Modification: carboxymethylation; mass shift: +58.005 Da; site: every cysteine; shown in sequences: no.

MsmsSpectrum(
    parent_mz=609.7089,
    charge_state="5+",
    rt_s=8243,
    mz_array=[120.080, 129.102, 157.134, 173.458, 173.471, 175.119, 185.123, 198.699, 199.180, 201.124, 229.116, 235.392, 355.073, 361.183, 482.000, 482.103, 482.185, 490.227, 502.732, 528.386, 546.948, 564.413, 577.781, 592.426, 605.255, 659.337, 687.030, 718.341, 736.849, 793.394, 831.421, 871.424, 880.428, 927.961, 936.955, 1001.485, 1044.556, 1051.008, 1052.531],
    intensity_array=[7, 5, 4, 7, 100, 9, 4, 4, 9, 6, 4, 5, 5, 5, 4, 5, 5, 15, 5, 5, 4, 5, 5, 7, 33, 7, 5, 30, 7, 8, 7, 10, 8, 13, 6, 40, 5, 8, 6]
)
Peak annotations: y1 = 175.119, y3 = 361.183, y4 = 490.227, y5 = 605.255, y6 = 718.341, y7 = 831.421, b8^2+ = 502.732, b12^2+ = 736.849, b13^2+ = 793.394, b15^2+ = 880.428, b16^2+ = 936.955, b17^2+ = 1001.485, b18^2+ = 1051.008, b15-18^2+ = 871.424, b16-18^2+ = 927.961, a2 = 199.180, internal LS = 201.124, Imm-F = 120.080
Sequence: LIDHLHNCPSFHLSSIEVLILDEADR
Probability: 0.99
Error: +0.3 ppm
From protein: Probable ATP-dependent RNA helicase DDX27 (DDX27, Q96GQ7)
Stretches of unproven order: L1-C8, P9-H12, A24-D25

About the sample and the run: The origin of the sample is Homo sapiens. Conditions of this sample: material: immortalized podocytes, streptavidin pulldown. The protease here was trypsin. Spectrometer: Orbitrap Fusion.